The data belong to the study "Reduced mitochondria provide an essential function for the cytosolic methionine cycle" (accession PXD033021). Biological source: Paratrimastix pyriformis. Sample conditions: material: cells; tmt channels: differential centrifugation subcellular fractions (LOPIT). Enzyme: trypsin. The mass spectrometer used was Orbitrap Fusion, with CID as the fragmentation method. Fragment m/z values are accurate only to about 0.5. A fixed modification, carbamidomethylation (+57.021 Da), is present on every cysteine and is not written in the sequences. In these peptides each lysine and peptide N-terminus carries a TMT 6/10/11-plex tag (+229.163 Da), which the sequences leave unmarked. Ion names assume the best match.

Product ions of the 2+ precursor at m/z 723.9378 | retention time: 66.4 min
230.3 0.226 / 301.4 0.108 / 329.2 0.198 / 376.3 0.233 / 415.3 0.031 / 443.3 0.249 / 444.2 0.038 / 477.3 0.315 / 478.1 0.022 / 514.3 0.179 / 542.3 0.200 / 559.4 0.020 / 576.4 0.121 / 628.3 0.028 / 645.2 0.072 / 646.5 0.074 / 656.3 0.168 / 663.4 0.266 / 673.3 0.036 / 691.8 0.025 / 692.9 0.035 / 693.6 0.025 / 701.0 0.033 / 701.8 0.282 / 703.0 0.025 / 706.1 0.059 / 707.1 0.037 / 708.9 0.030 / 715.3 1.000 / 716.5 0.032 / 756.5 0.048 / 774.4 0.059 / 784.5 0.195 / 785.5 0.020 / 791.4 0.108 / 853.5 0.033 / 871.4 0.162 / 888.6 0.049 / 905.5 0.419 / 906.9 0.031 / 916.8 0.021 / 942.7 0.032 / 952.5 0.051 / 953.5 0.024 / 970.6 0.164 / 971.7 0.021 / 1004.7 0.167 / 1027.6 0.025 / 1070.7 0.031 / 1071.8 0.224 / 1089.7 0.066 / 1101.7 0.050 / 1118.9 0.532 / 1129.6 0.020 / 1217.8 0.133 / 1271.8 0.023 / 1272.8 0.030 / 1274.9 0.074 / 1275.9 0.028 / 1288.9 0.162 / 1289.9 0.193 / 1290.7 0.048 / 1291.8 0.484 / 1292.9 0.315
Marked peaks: a1 301.4, b1 329.2, y1 376.3, a2 415.3, b2 443.3, b2 M+1 444.2, y2 477.3, y2 M+1 478.1, a3 514.3, b3 542.3, y3-NH3 559.4, y3 576.4, y4-NH3 646.5, b4 656.3, y4 663.4, precursor-H2O 2+ 715.3, a5 756.5, y5-NH3 774.4, b5 784.5, b5 M+1 785.5, y5 791.4, b6-H2O 853.5, b6 871.4, y6-NH3 888.6, y6 905.5, b7-H2O 952.5, b7 970.6, b7 M+1 971.7, y7 1004.7, b8 1071.8, y8-NH3 1101.7, y8 1118.9
Rank 1: VNVNQSVTK
Conf.: 99%
PTMs: only the fixed ones; Theoretical neutral mass: 1445.8608 Da; Precursor error: +0.2 ppm; Bond coverage: 8 of 8; Protein: Adenosylhomocysteinase (PAPYR_7721, A0ABQ8UEP3); Residues: 212-220; Neutral mass: 1445.861 Da; Specificity: one end was not made by the enzyme